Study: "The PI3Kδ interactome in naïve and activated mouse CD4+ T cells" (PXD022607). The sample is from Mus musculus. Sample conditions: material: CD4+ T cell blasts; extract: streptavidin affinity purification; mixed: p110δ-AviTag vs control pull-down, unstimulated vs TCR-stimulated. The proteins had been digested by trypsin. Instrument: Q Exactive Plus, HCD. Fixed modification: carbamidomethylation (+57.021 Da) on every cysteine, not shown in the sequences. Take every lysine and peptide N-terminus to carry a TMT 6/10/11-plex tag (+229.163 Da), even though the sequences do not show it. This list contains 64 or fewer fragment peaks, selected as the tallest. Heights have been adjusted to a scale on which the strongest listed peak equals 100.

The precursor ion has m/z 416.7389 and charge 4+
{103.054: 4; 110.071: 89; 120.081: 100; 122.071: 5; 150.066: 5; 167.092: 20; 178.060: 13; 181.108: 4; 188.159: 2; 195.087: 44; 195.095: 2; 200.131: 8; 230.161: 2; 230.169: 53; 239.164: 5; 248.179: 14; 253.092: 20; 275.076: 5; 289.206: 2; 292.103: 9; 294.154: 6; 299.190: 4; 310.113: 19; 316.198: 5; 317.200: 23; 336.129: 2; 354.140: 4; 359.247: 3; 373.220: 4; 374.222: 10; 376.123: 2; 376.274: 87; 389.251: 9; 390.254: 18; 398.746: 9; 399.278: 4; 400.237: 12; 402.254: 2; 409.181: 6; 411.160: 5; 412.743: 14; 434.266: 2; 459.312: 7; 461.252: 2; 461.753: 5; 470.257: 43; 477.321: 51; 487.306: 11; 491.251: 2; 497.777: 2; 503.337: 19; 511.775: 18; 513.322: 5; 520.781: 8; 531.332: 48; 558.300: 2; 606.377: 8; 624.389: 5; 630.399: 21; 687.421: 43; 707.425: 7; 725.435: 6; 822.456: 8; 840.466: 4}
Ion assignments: 376.274: y(1), 477.321: y(2), 239.164: y(2)^2, 624.389: y(3), 725.435: y(4), 840.466: y(5), 317.200: b(1), 531.332: b(3), 630.399: b(4), 687.421: b(5), 412.743: b(6)^2, 470.257: b(7)^2, 520.781: b(8)^2, 359.247: y(1)-17, 459.312: y(2)-18, 230.161: y(2)-18^2, 606.377: y(3)-18, 707.425: y(4)-18, 822.456: y(5)-18, 558.300: y(8)-18^2, 400.237: b(2)-18, 513.322: b(3)-18, 461.252: b(7)-18^2, 511.775: b(8)-18^2, 289.206: a(1), 390.254: a(2), 503.337: a(3), 167.092: int. GH-28, 195.087: int. GH, 253.092: int. HD, 294.154: int. VGH, 310.113: int. GHD, 336.129: int. HDT-18, 354.140: int. HDT, 409.181: int. VGHD, 411.160: int. GHDT, 110.071: imm. H, 120.081: imm. F, 230.169: whole tag
Candidate: STLVGHDTFTK
Confidence in the match: high
Formula: C69[13C]8H124N16[15N]2O22
Calculated mass: 1662.9347 Da
Mass error: -4.9 ppm
Matched intensity: 85%
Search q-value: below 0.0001
Taxon: Streptomyces avidinii
Order taken from the database: T2-L3